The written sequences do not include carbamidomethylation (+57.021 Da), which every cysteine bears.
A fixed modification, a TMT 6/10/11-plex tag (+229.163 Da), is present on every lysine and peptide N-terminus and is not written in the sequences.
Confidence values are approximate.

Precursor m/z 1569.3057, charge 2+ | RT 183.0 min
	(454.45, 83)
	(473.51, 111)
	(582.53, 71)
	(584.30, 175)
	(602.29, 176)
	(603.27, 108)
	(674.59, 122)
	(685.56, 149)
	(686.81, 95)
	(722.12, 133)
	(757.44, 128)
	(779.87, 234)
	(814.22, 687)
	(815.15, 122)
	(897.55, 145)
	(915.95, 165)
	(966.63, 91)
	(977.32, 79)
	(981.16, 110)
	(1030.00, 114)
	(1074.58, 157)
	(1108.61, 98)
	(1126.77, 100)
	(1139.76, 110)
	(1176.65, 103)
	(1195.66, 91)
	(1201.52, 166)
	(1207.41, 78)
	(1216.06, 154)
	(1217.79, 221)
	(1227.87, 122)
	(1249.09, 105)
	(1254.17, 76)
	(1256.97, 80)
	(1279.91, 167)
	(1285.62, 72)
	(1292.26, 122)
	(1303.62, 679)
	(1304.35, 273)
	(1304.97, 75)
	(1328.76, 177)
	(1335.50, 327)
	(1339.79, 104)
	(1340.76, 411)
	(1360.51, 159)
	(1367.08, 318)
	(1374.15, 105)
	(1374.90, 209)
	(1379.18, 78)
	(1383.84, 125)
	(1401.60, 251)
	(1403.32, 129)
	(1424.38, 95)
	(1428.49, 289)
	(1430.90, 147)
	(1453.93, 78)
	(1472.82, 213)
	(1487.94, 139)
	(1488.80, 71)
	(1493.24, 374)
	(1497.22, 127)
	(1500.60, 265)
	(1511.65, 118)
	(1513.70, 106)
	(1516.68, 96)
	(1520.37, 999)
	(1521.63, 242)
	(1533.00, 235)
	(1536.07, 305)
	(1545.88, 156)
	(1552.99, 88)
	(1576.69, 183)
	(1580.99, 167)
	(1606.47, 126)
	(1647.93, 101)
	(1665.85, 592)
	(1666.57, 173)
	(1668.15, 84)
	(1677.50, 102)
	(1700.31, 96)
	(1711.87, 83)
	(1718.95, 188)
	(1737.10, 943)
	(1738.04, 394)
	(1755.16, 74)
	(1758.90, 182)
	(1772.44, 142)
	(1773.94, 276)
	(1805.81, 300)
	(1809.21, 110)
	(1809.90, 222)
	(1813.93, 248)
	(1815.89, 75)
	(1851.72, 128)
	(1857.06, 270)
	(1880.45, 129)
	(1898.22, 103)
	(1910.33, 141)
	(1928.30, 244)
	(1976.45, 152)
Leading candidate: GTGLQPGEEELPDIAPPLVT[Phospho]PDEPK [0.99]
Modified residues: phosphorylation on T20; Calculated monoisotopic mass: 3136.5987 Da; Mass error: -0.6 ppm; Explained intensity: 35%; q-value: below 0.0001; Taxon: Mus musculus; Neutral mass: 3136.597 Da
Marked peaks: 473.51 (y_2); 584.30 (y_3-H2O); 602.29 (y_3); 814.22 (y_5); 815.15 (y_5 iso1); 897.55 (y_6-H3PO4); 977.32 (y_6-H2O); 1207.41 (y_8); 1303.62 (y_10-H3PO4); 1340.76 (b_11); 1401.60 (y_10); 1472.82 (y_11); 1487.94 (y_12-H3PO4); 1488.80 (y_12-H3PO4 iso1); 1520.37 (prec-H3PO4++); 1647.93 (b_14-H2O); 1665.85 (b_14); 1718.95 (b_15-H2O); 1737.10 (b_15); 1738.04 (b_15 iso1); 1815.89 (b_16-H2O)

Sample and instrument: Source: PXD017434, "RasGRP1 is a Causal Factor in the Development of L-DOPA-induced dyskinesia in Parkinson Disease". Sample species: Mus musculus. The study asks how striatal RasGRP1 contributes to L-DOPA-induced dyskinesia in a 6-hydroxydopamine lesioned mouse model of Parkinson disease. Striatum from wild type and RasGRP1 knockout mice treated with L-DOPA was analysed by TMT-labelled phosphoproteomics, with both genotypes multiplexed in each plex. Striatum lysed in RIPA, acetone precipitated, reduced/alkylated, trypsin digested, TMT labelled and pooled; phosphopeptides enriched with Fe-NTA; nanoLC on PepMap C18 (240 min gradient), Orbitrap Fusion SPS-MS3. Sample details: material: striatum; treatment: L-DOPA; extract: phosphopeptide enrichment (Fe-NTA). The protease here was trypsin. Which instrument and fragmentation? Orbitrap Fusion and CID. MS2 resolution: low (0.5 m/z tolerance).